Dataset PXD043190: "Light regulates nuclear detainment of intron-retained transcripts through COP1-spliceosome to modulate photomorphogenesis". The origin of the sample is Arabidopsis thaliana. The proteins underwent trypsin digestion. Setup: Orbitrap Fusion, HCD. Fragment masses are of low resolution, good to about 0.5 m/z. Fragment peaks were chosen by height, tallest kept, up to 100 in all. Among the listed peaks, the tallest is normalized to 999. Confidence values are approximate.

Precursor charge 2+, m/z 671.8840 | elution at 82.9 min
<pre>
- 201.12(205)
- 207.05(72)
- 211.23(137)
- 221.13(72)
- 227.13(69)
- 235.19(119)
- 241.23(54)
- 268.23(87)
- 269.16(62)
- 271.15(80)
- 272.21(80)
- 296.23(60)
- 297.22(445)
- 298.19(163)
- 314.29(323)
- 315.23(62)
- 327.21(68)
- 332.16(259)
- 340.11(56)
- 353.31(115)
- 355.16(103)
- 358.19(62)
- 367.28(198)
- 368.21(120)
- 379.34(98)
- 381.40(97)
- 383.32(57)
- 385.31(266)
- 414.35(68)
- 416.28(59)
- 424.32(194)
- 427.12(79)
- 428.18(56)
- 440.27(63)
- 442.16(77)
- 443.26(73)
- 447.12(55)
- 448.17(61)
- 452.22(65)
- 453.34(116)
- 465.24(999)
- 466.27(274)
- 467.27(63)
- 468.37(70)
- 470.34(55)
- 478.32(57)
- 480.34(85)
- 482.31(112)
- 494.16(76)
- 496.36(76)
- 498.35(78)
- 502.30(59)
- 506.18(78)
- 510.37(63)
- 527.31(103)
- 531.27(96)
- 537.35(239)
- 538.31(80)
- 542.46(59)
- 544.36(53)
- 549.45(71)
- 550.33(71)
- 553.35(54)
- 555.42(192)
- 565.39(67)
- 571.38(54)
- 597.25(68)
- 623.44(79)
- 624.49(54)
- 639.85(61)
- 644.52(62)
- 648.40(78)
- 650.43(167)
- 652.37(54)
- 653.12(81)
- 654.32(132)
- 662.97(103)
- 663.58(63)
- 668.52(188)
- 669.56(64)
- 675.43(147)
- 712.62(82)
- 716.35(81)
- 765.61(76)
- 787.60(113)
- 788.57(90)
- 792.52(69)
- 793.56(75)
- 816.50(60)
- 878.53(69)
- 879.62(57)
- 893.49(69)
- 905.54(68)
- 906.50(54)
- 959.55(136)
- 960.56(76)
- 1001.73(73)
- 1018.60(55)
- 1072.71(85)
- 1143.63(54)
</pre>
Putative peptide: SLLALGLPIPAYD
Chance of being right: 99%
Mods: none; Molecular formula: C64H103N13O18; Mass error: -0.7 ppm; Backbone bonds with an ion: 10 of 12; Residues the ladder does not order: S1-L2, Y12-D13
Fragment assignments: y2+ = 297.22 | y3+ = 368.21 | y4+ = 465.24 | y6+ = 675.43 | b2+ = 201.12 | b3+ = 314.29 | b4+ = 385.31 | b5+ = 498.35 | b6+ = 555.42 | b7+ = 668.52 | b8+ = 765.61 | b3-H2O+ = 296.23 | b4-H2O+ = 367.28 | b5-H2O+ = 480.34 | b6-H2O+ = 537.35 | b7-H2O+ = 650.43 | a5+ = 470.34 | precursor-H2O++ = 662.97 | y4+ iso1 = 466.27 | b6-H2O+ iso1 = 538.31 | b7+ iso1 = 669.56